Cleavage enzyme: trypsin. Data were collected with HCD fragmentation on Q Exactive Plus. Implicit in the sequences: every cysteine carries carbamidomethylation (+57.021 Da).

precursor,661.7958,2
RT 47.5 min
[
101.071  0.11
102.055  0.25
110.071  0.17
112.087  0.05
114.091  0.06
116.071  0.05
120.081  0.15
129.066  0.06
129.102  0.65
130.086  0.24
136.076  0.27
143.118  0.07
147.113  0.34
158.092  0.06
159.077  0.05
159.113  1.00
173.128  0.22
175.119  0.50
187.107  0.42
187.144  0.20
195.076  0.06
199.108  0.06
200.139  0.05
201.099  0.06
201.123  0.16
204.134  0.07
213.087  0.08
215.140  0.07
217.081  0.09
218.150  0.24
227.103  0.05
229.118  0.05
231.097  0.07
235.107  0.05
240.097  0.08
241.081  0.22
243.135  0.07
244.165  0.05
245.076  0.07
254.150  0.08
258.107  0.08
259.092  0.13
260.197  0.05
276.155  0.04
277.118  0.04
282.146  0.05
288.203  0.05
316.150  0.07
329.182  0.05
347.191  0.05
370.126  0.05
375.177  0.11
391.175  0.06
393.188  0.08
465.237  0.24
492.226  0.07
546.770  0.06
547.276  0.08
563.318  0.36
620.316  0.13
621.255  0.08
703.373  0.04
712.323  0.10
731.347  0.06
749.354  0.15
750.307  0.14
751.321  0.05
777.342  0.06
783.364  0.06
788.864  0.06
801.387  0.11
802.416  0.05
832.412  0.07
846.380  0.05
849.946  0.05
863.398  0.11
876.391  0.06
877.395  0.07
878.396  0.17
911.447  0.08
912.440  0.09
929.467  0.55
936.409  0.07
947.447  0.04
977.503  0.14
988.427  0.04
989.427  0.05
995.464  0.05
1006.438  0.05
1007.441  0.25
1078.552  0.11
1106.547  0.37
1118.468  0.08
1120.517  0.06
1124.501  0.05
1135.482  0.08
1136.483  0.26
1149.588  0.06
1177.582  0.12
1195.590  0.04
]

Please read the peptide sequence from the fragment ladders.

The uncharged mass of the precursor at m/z 661.7958 (2+) is 1321.577 Da.

The y ions, taken from the C-terminus, build up from water plus a proton (19.018):
y1 175.119: +156.101 = R
y(n) 393.188: +218.069 = perhaps A + M(+15.99), or M + S (order unknown)
y(n) 620.316: +227.128 = perhaps A + R, or L/I + N, or Q + V (order unknown)
y(n) 749.354: +129.038 = E
y(n) 878.396: +129.042 = E
y(n) 1007.441: +129.045 = E
y(n) 1136.483: +129.042 = E
Spacing between the final y ion and MH+: 186.10 = perhaps S + V (order unknown)

Here is the b series, read from the N-terminus and starting from a proton (1.007):
b2 187.107: +186.100 = perhaps S + V (order unknown)
b3 316.150: +129.043 = E

So far the sequence reads <186.100>EEEE<227.128><218.069>R, with masses in place of the unread parts.

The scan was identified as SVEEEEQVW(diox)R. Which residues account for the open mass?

186.100 Da is SV, whose residues add up to 186.100.
227.128 Da is QV, whose residues add up to 227.127.
218.069 Da is W(diox), whose residues add up to 218.069.
The peptide's calculated mass is 1321.579 Da.

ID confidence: 90%
Identified fragments: y1 at 175.119 | y2 at 393.188 | y4 at 620.316 | y5 at 749.354 | y6 at 878.396 | y7 at 1007.441 | y8 at 1136.483 | b2 at 187.107 | b3 at 316.150 | y1-17 at 158.092 | y2-18 at 375.177 | y5-18 at 731.347 | y7-18 at 989.427 | y8-18 at 1118.468 | a2 at 159.113 | immonium Q at 101.071 | immonium E at 102.055 | immonium R-17 at 112.087